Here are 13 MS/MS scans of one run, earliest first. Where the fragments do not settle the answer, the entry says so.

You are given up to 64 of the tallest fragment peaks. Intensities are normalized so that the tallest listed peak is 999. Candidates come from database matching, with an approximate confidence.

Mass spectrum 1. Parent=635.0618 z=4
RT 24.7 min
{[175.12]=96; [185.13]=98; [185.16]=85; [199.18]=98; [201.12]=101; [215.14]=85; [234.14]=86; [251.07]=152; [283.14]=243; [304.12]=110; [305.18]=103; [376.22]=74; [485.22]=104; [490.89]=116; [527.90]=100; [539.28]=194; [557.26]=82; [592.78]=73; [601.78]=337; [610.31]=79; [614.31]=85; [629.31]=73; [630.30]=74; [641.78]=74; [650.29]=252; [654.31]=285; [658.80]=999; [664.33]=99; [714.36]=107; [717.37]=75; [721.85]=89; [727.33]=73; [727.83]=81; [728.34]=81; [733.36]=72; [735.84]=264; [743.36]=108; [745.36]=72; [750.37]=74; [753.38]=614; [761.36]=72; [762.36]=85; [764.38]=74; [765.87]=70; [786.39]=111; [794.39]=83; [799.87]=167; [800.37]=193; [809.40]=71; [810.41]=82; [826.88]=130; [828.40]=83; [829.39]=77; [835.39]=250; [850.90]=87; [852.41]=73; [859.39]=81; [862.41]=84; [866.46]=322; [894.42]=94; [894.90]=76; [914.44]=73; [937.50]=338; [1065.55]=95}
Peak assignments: b11²⁺ (658.80), y7 (753.38), y9 (937.50), b10²⁺ (601.78), y8 (866.46), y6 (654.31), b13²⁺ (735.84), b11-NH3²⁺ (650.29), b15²⁺ (835.39), int. PGQ (283.14), y5 (539.28), b14²⁺ iso1 (800.37), b14²⁺ (799.87), b15-NH3²⁺ (826.88), b13³⁺ (490.89), y3 (305.18), int. AI (185.13), y10 (1065.55), y2 (234.14), b15³⁺ (557.26), b13-NH3²⁺ iso2 (728.34), b13-NH3²⁺ iso1 (727.83), y4 (376.22), p-NH3⁴⁺ (630.30), b7 (914.44), b10-H2O²⁺ (592.78), b13-NH3²⁺ (727.33)
What it could be:
#1 HRKFESESSNNPGQAIVDYAASK at M+2 (very high)
Precursor neutral mass: 2536.218 Da (M+2 peak)

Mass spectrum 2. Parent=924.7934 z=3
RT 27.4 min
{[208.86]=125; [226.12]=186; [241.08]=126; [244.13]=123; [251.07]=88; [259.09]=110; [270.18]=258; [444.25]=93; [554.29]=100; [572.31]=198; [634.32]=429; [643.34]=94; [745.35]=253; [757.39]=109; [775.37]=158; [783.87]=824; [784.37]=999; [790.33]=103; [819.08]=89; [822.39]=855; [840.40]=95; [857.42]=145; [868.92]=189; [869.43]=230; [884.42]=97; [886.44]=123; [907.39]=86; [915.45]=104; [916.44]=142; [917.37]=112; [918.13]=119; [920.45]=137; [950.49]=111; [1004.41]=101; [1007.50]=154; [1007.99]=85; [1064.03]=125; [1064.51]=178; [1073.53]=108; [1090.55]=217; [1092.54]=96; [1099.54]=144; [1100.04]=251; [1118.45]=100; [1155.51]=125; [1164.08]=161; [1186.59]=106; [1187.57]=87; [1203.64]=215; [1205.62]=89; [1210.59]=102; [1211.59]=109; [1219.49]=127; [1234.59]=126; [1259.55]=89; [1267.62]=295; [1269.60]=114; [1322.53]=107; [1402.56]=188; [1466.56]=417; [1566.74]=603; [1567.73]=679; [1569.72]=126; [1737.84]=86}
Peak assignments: y13²⁺ iso1 (784.37), y6 (822.39), y13²⁺ (783.87), y13 iso1 (1567.73), y13 (1566.74), y10²⁺ (634.32), y10 (1267.62), y19²⁺ iso1 (1100.04), y15²⁺ iso1 (869.43), b10 (1090.55), b11 (1203.64), b5 (572.31), y15²⁺ (868.92), y13-NH3²⁺ (775.37), y19²⁺ (1099.54), b8 (920.45), y18²⁺ (1064.03), int. DK (244.13), p-NH3³⁺ (918.13), y7 (950.49), y9 iso1 (1211.59), b7 (757.39), b10-NH3 (1073.53), y9 (1210.59), b5-H2O (554.29), y14²⁺ (840.40), b6 (643.34), b4 (444.25)
What it could be:
#1 LSDKQANYLGIPSDGPYKPSHYRY at M+3 (very high)
Precursor neutral mass: 2771.358 Da (M+3 peak)

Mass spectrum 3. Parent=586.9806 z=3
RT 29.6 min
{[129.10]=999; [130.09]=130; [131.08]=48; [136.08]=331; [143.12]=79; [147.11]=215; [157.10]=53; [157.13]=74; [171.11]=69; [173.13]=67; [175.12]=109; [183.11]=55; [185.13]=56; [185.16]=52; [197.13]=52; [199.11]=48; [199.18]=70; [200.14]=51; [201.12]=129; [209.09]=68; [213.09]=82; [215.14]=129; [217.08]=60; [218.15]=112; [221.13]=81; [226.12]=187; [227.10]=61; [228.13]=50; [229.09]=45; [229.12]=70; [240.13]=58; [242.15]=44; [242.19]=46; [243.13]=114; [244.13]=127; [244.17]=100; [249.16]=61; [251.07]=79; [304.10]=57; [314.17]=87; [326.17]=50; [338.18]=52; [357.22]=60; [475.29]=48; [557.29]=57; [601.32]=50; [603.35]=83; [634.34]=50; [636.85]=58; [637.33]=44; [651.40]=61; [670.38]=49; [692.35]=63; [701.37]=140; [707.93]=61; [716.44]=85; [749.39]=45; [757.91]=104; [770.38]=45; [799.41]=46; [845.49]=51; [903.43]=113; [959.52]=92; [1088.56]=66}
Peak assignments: y1-H2O (129.10), y1 (147.11), b2-H2O (226.12), y12²⁺ (701.37), y1-NH3 (130.09), y2-NH3 (201.12), b2 (244.13), y2 (218.15), y13²⁺ (757.91), y8 (959.52), int. IEA (314.17), y6 (716.44), y5 (603.35), y9 (1088.56), y12-H2O²⁺ (692.35), b2-NH3 (227.10), b3 (357.22), y11²⁺ (636.85), b5 (557.29), y7 (845.49), y2-H2O (200.14), y10²⁺ (601.32), b6 (670.38), y4 (475.29), b7 (799.41), y13-NH3²⁺ (749.39)
What it could be:
#1 DKIEALENELQKEAK at M+1 (very high)
Precursor neutral mass: 1757.920 Da (M+1 peak)

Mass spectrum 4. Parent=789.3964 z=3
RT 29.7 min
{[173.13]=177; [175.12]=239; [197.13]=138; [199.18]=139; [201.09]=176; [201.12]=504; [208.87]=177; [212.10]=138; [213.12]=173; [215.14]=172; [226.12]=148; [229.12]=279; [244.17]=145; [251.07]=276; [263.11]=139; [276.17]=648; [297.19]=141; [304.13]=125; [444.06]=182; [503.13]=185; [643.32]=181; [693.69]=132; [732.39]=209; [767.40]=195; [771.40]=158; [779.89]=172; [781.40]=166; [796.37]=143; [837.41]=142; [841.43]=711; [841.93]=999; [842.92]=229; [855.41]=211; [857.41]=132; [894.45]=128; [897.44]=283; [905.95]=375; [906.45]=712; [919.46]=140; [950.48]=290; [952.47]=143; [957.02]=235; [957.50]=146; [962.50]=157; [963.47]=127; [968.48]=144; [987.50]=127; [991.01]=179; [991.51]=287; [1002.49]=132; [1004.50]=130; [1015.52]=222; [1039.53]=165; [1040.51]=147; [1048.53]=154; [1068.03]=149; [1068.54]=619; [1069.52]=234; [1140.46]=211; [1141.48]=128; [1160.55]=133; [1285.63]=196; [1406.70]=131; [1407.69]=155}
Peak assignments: y16²⁺ iso1 (841.93), y17²⁺ iso1 (906.45), y16²⁺ (841.43), y2 (276.17), y21²⁺ iso1 (1068.54), a2 (201.12), y17²⁺ (905.95), y19²⁺ iso1 (991.51), y17-NH3²⁺ (897.44), b2 (229.12), y1 (175.12), y9 (1015.52), y6 (732.39), y19²⁺ (991.01), y20²⁺ (1039.53), y18²⁺ (962.50), y21²⁺ (1068.03), int. GPG (212.10)
What it could be:
#1 VEGPGIEPGVRAGEPADIDIDTR at M+3 (high)
Precursor neutral mass: 2365.167 Da (M+3 peak)

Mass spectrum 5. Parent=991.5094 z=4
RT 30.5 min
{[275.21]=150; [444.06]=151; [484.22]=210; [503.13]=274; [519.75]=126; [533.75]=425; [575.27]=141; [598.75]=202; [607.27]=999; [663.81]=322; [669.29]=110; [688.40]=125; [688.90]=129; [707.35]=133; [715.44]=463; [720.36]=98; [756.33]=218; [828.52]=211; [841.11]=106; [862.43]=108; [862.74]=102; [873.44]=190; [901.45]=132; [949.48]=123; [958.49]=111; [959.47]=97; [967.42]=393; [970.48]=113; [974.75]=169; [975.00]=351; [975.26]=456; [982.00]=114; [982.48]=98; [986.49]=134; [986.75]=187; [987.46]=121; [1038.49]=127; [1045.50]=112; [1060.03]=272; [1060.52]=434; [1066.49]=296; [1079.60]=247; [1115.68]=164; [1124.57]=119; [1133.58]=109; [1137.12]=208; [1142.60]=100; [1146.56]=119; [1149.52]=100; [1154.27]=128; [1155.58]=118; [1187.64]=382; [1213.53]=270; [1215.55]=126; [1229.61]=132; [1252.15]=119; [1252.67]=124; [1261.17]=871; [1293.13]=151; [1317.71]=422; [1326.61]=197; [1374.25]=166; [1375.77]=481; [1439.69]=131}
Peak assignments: b11²⁺ (607.27), y23²⁺ (1261.17), y12 (1375.77), y6 (715.44), p-CH4SO⁴⁺ iso2 (975.26), b10²⁺ (533.75), y24²⁺ (1317.71), b9 (967.42), y22²⁺ (1187.64), p-CH4SO⁴⁺ iso1 (975.00), b12²⁺ (663.81), b10 (1066.49), b11 (1213.53), y20²⁺ (1079.60), b7 (756.33), y7 (828.52), b9²⁺ (484.22), y21²⁺ (1137.12), b11-NH3²⁺ (598.75), b12 (1326.61), p-CH4SO⁴⁺ (974.75), y25²⁺ (1374.25), b24²⁺ (1293.13), y2 (275.21), b13 (1439.69), a10 (1038.49), y12²⁺ (688.40), y23-NH3²⁺ (1252.67), b6 (669.29), b24³⁺ (862.43), y23³⁺ (841.11), b11-CH4SO (1149.52)
What it could be:
#1 NGDRPESPNVM[+15.9949]IIFTDGGTHKSSKPYSTVLPTLEKK at M+3 (high)
Precursor neutral mass: 3962.008 Da (M+3 peak)

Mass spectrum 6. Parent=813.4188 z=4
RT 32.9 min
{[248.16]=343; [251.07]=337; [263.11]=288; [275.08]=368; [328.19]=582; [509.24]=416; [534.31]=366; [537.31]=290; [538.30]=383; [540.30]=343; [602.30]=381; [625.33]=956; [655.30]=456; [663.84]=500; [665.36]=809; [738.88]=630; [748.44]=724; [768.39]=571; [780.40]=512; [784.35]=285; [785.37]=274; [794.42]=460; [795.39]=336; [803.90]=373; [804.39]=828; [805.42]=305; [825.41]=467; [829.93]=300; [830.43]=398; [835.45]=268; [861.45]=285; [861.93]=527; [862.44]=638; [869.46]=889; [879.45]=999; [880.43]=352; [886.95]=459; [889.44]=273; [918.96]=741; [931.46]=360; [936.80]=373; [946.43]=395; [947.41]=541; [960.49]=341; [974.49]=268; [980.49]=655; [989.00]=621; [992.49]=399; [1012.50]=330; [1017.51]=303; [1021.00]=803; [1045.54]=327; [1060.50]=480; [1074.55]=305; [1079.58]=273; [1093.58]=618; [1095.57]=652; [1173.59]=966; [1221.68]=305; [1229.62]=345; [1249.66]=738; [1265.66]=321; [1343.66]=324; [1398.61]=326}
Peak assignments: y18²⁺ (1021.00), y16²⁺ (918.96), y6 (748.44), b10 (1095.57), y15²⁺ iso1 (862.44), y13²⁺ (738.88), y18-CH4SO²⁺ (989.00), b3 (328.19), y15²⁺ (861.93), b16²⁺ (886.95), int. PKNEEG (655.30), y17²⁺ (992.49), y15-CH4SO²⁺ iso1 (830.43), y4 (538.30), y14-NH3²⁺ (803.90), y25³⁺ (936.80), y17-CH4SO²⁺ (960.49), y18-NH3²⁺ (1012.50), y27³⁺ (1017.51), y15-CH4SO²⁺ (829.93), y26³⁺ (974.49)
What it could be:
#1 VVELPKNEEGLGFNVM[+15.9949]GGREQNSPIYISR at M+2 (high)
Precursor neutral mass: 3249.646 Da (M+2 peak)

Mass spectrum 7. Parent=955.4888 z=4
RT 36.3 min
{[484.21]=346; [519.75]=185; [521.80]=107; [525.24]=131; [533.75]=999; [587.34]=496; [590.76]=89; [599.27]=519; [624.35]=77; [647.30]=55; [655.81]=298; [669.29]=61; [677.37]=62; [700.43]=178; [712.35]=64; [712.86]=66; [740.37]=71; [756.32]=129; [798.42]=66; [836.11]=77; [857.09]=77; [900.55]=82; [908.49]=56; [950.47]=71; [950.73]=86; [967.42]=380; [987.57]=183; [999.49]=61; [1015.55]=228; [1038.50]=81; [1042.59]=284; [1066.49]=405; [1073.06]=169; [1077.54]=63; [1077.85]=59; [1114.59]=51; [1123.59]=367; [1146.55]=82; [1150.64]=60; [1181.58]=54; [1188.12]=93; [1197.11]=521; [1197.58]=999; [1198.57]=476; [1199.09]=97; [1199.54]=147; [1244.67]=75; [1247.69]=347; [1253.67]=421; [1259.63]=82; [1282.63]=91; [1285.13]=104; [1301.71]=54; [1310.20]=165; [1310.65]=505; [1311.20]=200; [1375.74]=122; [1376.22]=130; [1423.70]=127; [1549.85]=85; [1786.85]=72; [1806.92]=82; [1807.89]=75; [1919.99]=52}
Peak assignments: b10²⁺ (533.75), y22²⁺ (1197.11), b11²⁺ (599.27), y5 (587.34), y23²⁺ (1253.67), b10 (1066.49), b9 (967.42), y21²⁺ (1123.59), y11 (1247.69), b9²⁺ (484.21), b12²⁺ (655.81), y19²⁺ (1015.55), y9 (987.57), y6 (700.43), y20²⁺ (1073.06), y24²⁺ (1310.20), b10-NH3²⁺ (525.24), b7 (756.32), b13 (1423.70), b24²⁺ (1285.13), y22-H2O²⁺ (1188.12), b11-NH3²⁺ (590.76), p-NH3⁴⁺ iso1 (950.73), y14 (1549.85), y8 (900.55), a10 (1038.50), y11²⁺ (624.35), b24³⁺ (857.09), y23³⁺ (836.11), y23-H2O²⁺ (1244.67), b16 (1786.85), p-NH3⁴⁺ (950.47), b13²⁺ iso1 (712.86), y22³⁺ (798.42), b13²⁺ (712.35), y19³⁺ (677.37), b6 (669.29), y10 (1150.64), b12-NH3²⁺ (647.30), y24-NH3²⁺ (1301.71), y21-H2O²⁺ (1114.59)
What it could be:
#1 NGDRPESPNVMIIFTDGGTHKSSKPYSTVLPTLEK at M+3 (very high)
Precursor neutral mass: 3817.926 Da (M+3 peak)

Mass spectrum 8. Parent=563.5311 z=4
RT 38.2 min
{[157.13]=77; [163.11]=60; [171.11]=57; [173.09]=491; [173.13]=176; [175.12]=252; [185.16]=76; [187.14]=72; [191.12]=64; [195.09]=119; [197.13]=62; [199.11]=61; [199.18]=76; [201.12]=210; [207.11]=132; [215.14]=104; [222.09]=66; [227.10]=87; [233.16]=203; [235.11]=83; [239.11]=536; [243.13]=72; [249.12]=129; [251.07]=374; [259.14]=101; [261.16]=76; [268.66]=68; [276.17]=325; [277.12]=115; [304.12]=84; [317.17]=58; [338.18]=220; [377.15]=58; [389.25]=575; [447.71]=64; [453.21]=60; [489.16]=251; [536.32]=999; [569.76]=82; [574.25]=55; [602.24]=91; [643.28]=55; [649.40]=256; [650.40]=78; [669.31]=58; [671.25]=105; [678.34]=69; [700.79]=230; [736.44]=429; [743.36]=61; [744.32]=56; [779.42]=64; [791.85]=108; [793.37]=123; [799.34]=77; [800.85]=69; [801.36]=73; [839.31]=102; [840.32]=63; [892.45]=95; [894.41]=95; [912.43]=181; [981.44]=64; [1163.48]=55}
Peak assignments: y4 (536.32), y3 (389.25), b2 (239.11), y6 (736.44), y2 (276.17), y5 (649.40), y1 (175.12), int. PEM[+15.9949]D (489.16), b12²⁺ (700.79), b3 (338.18), int. LS (201.12), int. LF-CO (233.16), b8 (912.43), int. LS-CO (173.13), b14-H2O²⁺ (791.85), b6 (671.25), int. IT (215.14), y2-NH3 (259.14), b8-H2O (894.41), int. PE (227.10), b10²⁺ (569.76), b7 (799.34), int. LF (261.16), int. IT-CO (187.14), b14²⁺ (800.85), y4²⁺ (268.66), b8-H2O²⁺ (447.71), int. IT-H2O (197.13), int. PE-CO (199.11), b4 (453.21), b11²⁺ (643.28)
What it could be:
#1 THVDCDKLPEM[+15.9949]DLSLFITR at M+2 (high)
Precursor neutral mass: 2250.095 Da (M+2 peak)

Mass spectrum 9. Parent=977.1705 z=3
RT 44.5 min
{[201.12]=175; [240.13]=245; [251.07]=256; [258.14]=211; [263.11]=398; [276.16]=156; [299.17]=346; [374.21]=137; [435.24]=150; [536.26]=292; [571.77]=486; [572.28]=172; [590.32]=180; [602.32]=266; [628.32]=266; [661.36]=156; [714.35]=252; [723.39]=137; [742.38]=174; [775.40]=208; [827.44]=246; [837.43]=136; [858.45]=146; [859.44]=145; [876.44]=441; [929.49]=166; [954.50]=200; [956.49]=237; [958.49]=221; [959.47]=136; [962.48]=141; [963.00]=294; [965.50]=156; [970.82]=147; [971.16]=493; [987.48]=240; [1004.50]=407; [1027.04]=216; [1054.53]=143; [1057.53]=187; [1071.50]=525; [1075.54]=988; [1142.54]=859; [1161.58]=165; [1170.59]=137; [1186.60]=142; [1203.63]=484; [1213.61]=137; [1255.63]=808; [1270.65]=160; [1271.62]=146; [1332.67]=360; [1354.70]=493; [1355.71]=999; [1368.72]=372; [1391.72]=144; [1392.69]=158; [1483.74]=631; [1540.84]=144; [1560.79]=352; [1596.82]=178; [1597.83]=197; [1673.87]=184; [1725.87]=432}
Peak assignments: y10 (1075.54), b10 (1142.54), b11 (1255.63), b13 (1483.74), b9 (1071.50), p-NH3³⁺ (971.16), b10²⁺ (571.77), y11 (1203.63), y8 (876.44), b15 (1725.87), y9 (1004.50), b12 (1368.72), y12 (1332.67), y14 (1560.79), b17²⁺ (963.00), b9²⁺ (536.26), b11²⁺ (628.32), y11²⁺ (602.32), b6 (714.35), b7 (827.44), y9-NH3 (987.48), b8 (956.49), b18²⁺ (1027.04), y2-H2O (258.14), y7 (775.40), b17-NH3²⁺ (954.50), b14 iso1 (1597.83), y10-H2O (1057.53), y15 (1673.87), y5 (590.32), b14 (1596.82), b13²⁺ (742.38), y17²⁺ (929.49), b21-NH3²⁺ (1161.58), b23²⁺ (1270.65), y2 (276.16), y6 (661.36), p-H2O³⁺ (970.82), y11-NH3 (1186.60), y13²⁺ (723.39), b22²⁺ (1213.61), y15²⁺ (837.43)
What it could be:
#1 NRLNSELEDALIDLEKAQTNASNLEK at M+1 (very high)
Precursor neutral mass: 2928.490 Da (M+1 peak)

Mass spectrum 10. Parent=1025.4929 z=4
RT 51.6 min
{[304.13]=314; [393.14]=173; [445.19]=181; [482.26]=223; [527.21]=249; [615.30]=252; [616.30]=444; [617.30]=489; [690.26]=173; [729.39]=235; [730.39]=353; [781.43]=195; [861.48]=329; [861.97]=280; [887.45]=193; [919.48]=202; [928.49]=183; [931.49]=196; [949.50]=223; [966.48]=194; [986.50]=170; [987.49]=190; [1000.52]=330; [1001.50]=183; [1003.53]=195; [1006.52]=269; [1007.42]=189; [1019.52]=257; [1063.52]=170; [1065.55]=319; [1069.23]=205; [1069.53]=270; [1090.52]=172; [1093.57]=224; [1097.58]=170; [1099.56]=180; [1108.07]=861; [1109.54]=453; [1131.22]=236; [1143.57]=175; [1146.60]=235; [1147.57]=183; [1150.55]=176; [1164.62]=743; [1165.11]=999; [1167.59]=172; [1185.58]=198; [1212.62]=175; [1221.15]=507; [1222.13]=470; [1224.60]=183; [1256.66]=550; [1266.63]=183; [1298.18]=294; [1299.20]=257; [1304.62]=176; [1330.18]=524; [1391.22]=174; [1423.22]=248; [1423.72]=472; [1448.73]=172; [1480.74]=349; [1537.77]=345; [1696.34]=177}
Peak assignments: y19²⁺ (1108.07), y20²⁺ (1164.62), y22²⁺ (1256.66), y23²⁺ (1330.18), y21²⁺ (1221.15), y25²⁺ iso1 (1423.72), y26²⁺ (1480.74), y17²⁺ (1000.52), y15²⁺ (861.48), y9 (1065.55), y23-CH4SO²⁺ (1298.18), b6-H2O (527.21), y25²⁺ (1423.22), y4 (482.26), y7 (781.43), y26³⁺ (987.49), y19-NH3²⁺ (1099.56), y35³⁺ (1304.62), y21-NH3²⁺ (1212.62), b7-H2O (690.26)
What it could be:
#1 SVGADN[+0.9840]YDAMLDSVM[+15.9949]ALISQYDVGRDKTHFSIVTYAK at M+1 (moderate)
#2 SVGADNYDAMLDSVM[+15.9949]ALISQYDVGRDKTHFSIVTYAK at M+2 (very low)
The extra dalton could be deamidation or an isotope peak.
Precursor neutral mass: 4097.942 Da (M+1 peak)

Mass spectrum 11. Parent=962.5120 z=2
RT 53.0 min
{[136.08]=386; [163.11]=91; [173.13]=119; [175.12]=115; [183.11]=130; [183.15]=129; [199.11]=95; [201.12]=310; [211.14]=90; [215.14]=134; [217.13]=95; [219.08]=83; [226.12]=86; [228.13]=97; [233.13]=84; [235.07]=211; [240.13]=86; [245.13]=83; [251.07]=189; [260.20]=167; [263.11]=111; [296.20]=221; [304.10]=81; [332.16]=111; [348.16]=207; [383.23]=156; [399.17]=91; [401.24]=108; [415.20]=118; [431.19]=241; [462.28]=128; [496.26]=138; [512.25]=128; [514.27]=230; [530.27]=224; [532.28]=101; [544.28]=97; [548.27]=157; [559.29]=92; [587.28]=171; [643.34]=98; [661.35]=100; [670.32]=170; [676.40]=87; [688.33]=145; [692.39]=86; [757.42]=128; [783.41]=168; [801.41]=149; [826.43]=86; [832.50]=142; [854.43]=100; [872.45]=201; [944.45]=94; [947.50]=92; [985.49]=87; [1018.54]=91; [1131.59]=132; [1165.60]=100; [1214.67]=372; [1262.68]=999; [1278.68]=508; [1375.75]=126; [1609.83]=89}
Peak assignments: y12 (1262.68), b2 (201.12), int. PFAD (431.19), b5-H2O (530.27), b3-H2O (296.20), int. ISM[+15.9949] (348.16), int. PFADGV (587.28), y2 (260.20), b5 (548.27), b4-H2O (383.23), y8 (832.50), b2-H2O (183.11), y4 (462.28), y13 (1375.75), a2 (173.13), b4 (401.24), b6 (661.35), b6-H2O (643.34), y15 (1609.83), y6 (676.40)
What it could be:
#1 VTISM[+15.9949]IPFADGVTIAMKL at M+1 (high)
Precursor neutral mass: 1923.009 Da (M+1 peak)

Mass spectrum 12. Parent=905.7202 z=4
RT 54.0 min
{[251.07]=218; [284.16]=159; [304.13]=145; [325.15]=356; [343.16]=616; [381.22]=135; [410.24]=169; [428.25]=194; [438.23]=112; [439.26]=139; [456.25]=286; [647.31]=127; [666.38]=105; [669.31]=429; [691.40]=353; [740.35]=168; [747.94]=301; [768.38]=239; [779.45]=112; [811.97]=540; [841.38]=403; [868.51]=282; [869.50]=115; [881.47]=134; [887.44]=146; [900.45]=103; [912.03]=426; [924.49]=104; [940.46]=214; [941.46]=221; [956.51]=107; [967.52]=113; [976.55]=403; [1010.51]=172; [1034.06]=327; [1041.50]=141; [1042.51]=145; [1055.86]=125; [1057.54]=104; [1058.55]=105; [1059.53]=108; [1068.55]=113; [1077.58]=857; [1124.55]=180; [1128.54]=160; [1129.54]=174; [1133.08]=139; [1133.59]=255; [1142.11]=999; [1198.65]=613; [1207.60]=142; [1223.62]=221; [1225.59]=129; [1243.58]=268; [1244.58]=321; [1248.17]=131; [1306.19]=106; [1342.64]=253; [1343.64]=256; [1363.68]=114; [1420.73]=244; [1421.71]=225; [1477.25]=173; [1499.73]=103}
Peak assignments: y21²⁺ (1142.11), y20²⁺ (1077.58), b3 (343.16), y22²⁺ (1198.65), y15²⁺ (811.97), int. PILDDD (669.31), y17²⁺ (912.03), y18²⁺ (976.55), b3-H2O (325.15), y13²⁺ (691.40), y19²⁺ (1034.06), y14²⁺ (747.94), b4 (456.25), y16²⁺ (868.51), y21-NH3²⁺ (1133.59), y26²⁺ (1420.73), b11 (1223.62), a4 (428.25), b10 (1124.55), y27²⁺ (1477.25), y21-H2O²⁺ (1133.08), int. PILD (439.26), y23²⁺ (1248.17), b7 (779.45), b4-H2O (438.23), b6 (666.38)
What it could be:
#1 EVNIPILDDDVIESDESIQLSLQLLGPSRPSAR at M+1 (high)
Precursor neutral mass: 3618.852 Da (M+1 peak)

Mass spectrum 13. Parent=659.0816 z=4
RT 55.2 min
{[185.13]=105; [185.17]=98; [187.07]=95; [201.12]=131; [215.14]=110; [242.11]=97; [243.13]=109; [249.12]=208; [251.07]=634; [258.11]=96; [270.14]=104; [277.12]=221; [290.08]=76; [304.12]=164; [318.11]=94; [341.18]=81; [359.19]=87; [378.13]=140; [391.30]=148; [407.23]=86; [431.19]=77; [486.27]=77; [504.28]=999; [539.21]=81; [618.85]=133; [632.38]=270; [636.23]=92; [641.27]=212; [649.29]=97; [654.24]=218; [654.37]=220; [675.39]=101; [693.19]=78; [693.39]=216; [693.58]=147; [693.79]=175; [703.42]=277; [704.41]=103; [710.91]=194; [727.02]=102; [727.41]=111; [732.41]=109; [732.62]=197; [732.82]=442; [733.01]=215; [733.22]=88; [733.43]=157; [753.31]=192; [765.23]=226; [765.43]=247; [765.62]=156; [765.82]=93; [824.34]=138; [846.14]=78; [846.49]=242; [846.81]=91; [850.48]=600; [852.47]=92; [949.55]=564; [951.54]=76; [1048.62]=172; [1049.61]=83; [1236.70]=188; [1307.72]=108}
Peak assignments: y4 (504.28), y7 (850.48), y8 (949.55), y6 (703.42), y5 (632.38), b2 (277.12), y12²⁺ (654.37), b5 (654.24), a2 (249.12), y13²⁺ (710.91), b6 (753.31), y11 (1236.70), y9 (1048.62), int. FDD (378.13), b7 (824.34), y11²⁺ (618.85), int. TV (201.12), int. LA (185.13), int. AAD (258.11), int. AD (187.07), int. DCV (318.11), b5-H2O (636.23), int. ASTV (359.19), y3 (407.23), b4 (539.21), int. DCVL (431.19), int. ADC (290.08)
What it could be:
#1 FEFDDVAADCVLASTVVFAKPPYK at M+1 (high)
Precursor neutral mass: 2632.297 Da (M+1 peak)

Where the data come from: Organism: Pocillopora acuta. Experimental condition: material: whole larvae (pool of 10); time: planula larva. For digestion, trypsin was used. Mass spectrometer: Q Exactive HF. Fragmentation method: HCD.